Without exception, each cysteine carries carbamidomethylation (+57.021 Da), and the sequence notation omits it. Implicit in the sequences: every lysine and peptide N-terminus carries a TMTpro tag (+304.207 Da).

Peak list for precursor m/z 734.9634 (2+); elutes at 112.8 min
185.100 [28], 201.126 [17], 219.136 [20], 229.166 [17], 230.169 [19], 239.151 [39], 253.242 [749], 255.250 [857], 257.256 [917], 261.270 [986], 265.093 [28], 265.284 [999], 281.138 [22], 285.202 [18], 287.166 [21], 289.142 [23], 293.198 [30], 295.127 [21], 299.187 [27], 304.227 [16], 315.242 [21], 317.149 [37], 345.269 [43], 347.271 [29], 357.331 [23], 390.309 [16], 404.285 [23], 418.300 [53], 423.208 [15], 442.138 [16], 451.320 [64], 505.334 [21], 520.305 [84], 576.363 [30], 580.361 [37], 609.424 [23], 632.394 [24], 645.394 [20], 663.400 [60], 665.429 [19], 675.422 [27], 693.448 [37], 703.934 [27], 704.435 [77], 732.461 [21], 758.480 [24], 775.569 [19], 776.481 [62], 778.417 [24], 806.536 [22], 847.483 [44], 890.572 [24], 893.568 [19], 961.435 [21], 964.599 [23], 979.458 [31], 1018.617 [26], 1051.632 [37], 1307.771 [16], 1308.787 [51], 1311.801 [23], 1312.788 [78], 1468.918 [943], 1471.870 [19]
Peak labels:
- parent, 1468.918
- y1, 451.320
- b5, 776.481
- b4, 663.400
- b1, 418.300
- y2, 580.361
- y3, 693.448
- y7, 1051.632
- b3, 576.363
- b7, 1018.617
- b5-H2O, 758.480
- y6, 964.599
- y4, 806.536
- b2, 505.334
- b4-H2O, 645.394
- y5, 893.568
- a1, 390.309
Candidate: LSASILEK
Assignment confidence: good
Modified residues: only the fixed ones
Monoisotopic mass: 1467.9158 Da
Cleavages seen: 7 of 7
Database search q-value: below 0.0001
Organism: Cricetulus griseus
Observed mass: 1467.912 Da
Order not shown by the fragments: none

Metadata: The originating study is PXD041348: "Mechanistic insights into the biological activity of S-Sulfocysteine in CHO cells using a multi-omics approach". Sampled organism(s): Cricetulus griseus. Experimental condition: run type: fraction series; strain: CHO-K1 GS; material: cells; extract: tryptic peptides, high pH reversed-phase fraction; fraction: fraction 3. The digesting enzyme was trypsin. Instrument used: timsTOF Pro.